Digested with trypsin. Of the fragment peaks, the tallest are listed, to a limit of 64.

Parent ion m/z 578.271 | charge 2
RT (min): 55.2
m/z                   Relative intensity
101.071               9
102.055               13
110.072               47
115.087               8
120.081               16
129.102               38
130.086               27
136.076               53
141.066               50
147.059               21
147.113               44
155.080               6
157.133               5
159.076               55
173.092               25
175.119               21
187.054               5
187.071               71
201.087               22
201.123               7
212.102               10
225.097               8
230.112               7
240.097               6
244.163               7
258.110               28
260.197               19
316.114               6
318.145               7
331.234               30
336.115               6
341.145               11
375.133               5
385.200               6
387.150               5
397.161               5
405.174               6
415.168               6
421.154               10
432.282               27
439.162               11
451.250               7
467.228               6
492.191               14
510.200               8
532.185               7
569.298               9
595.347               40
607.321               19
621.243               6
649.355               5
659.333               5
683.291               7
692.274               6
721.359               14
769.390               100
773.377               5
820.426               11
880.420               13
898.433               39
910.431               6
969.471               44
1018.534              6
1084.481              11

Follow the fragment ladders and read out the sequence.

The precursor at m/z 578.271, charge 2+, has a neutral mass of 1154.527 Da.

y series read C-terminus first; origin at water plus a proton (19.018):
y1 147.113: +128.095 = K
y2 260.197: +113.084 = L/I
y3 331.234: +71.037 = A
y4 432.282: +101.048 = T
y5 595.347: +163.065 = Y
y 769.390: +174.043 = an unassigned stretch
y 898.433: +129.043 = E
y 969.471: +71.038 = A
Delta (MH+ - last y): 186.06 = perhaps W, or A + D, or E + G (order unknown)

b series, read from the N-terminus, starting from a proton (1.007):
b 187.071: +186.064 = perhaps W, or A + D, or E + G (order unknown)
b 258.110: +71.039 = A
b 387.150: +129.040 = E

So far the sequence reads <gap 186.064>AE<gap 174.043>YTALK, with masses in place of the unread parts. Read L as L or I.

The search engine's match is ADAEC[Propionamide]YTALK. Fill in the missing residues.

186.064 = AD (calculated 186.064)
174.043 = C[Propionamide] (calculated 174.046)
Total: 1154.528 Da calculated, 1154.527 Da from the precursor.

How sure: fairly confident, 90%
Annotation: y1 (147.113), y2 (260.197), y3 (331.234), y4 (432.282), y5 (595.347), y6 (769.390), y6^2+ (385.200), y7 (898.433), y8 (969.471), b2 (187.071), b3 (258.110), b4 (387.150), y1-H2O (129.102), y1-NH3 (130.086), y7-H2O (880.420), b3-H2O (240.097), a2 (159.076), a3 (230.112), int TA-H2O (155.080), int TA (173.092), int AE (201.087), int DAE (316.114), int AEC[Propionamide] (375.133), int C[Propionamide]YT-H2O (421.154), int C[Propionamide]YT (439.162), int C[Propionamide]YTA (510.200), imm(E) (102.055), imm(Y) (136.076)